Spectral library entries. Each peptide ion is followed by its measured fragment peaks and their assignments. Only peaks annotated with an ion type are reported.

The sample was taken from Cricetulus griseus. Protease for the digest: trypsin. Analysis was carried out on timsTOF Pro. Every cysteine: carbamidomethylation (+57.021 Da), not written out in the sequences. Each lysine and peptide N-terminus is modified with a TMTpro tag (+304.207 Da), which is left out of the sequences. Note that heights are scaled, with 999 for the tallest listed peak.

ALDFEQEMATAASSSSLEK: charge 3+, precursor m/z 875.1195
120.082:685 "imm F"
258.108:25 "internal EQ"
277.118:38 "internal FE"
387.154:34 "internal EQE"
405.178:21 "internal FEQ"
451.320:117 "y1"
489.333:59 "b2"
562.354:28 "y2-H2O"
580.356:337 "y2"
604.367:275 "b3"
693.443:264 "y3"
751.431:444 "b4"
780.478:216 "y4"
867.513:278 "y5"
880.478:624 "b5"
954.545:110 "y6"
1008.533:455 "b6"
1041.575:348 "y7"
1112.611:192 "y8"
1137.576:999 "b7"
1183.638:44 "y9"
1422.690:351 "b10-H2O"
1440.701:142 "b10"
1493.734:216 "b11-H2O"
1511.732:57 "b11"
1564.766:55 "b12-H2O"
Chance of being right: 99%

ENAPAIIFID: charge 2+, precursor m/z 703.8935
120.082:811 "imm F"
247.127:24 "y2"
406.255:13 "a1"
434.252:70 "b1"
548.301:93 "b2"
591.339:57 "a3"
601.325:26 "b3-H2O"
619.335:607 "b3"
688.392:10 "a4"
716.383:102 "b4"
787.427:999 "b5"
900.512:682 "b6"
1013.598:108 "b7"
Chance of being right: 98%